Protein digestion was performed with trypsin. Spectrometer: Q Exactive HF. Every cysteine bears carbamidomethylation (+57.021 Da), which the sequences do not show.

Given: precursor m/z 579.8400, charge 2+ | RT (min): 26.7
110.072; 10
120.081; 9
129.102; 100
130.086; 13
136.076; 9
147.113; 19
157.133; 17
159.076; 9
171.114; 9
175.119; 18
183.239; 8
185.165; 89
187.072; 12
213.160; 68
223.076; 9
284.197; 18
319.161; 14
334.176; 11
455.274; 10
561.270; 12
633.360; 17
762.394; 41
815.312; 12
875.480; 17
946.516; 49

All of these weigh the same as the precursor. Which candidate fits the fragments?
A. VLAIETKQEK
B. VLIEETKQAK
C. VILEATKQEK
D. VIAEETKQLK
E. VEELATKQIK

A
b and y ions matched: 7 for A, 3 for B, 4 for C, 5 for D and 1 for E.

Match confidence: firm, 99%
What each peak is: 129.102 [y1-H2O], 130.086 [y1-NH3], 147.113 [y1], 185.165 [a2], 213.160 [b2], 284.197 [b3], 633.360 [y5], 762.394 [y6], 875.480 [y7], 946.516 [y8]